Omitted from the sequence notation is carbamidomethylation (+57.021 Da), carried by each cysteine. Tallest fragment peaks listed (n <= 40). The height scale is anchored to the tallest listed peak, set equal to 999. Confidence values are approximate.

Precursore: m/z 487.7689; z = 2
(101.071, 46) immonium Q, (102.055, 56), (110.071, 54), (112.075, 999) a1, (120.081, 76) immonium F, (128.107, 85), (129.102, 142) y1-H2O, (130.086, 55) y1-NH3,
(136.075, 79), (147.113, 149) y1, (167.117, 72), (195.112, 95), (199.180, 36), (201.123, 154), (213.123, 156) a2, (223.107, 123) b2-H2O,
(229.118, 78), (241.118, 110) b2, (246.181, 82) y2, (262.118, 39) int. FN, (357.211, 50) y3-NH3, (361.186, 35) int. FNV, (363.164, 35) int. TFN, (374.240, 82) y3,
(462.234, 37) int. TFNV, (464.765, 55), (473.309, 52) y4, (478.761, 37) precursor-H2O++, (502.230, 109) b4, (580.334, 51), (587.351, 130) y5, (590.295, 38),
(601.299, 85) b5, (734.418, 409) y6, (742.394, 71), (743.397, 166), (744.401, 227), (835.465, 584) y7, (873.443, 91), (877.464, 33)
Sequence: [Acetyl]-PTFNVQVK
Est. probability: 99%
Mods: acetylation on the N-terminus; Elemental formula: C45H71N11O13; Calculated monoisotopic mass: 973.5233 Da; Mass error: -0.0 ppm; Intensity explained: 72%; Bonds covered: 7 of 7; From protein: Lipoma-preferred partner (LPP, Q93052); Organism: Homo sapiens; Precursor neutral mass: 973.523 Da; Residues whose order the peaks leave open: none

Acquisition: The sample was obtained from Homo sapiens. Proteolysis was carried out with trypsin. The spectra were recorded with HCD fragmentation.